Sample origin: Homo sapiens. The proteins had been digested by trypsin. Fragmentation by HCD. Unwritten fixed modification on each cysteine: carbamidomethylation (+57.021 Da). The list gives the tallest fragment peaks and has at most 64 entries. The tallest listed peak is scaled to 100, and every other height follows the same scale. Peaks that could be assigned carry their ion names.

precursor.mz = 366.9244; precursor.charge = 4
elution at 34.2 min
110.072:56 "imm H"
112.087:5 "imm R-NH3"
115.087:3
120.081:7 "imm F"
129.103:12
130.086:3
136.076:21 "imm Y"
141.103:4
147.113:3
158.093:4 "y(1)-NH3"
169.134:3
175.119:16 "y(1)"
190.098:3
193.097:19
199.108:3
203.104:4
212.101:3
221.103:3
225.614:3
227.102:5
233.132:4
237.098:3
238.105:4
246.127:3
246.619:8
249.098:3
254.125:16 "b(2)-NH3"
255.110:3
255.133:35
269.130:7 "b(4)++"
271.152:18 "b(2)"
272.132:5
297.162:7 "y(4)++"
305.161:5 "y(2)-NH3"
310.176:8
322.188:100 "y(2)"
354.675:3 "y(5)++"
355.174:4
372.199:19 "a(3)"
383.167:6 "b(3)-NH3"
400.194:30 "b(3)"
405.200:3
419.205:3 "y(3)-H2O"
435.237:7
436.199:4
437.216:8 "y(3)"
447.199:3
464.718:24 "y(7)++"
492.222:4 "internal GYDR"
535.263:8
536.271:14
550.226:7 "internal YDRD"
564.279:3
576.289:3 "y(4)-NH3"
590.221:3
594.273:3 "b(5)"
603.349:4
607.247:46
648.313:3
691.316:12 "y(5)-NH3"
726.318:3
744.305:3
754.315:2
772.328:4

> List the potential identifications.
1. NREHGYDRDFR, 99%

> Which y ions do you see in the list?
y1, y2, y3, y4, y5 and y7.

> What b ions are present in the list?
b2, b3, b4 and b5.

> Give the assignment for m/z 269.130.
That peak, m/z 269.130, is b(4)++: the first 4 residues (NREH), charge 2+.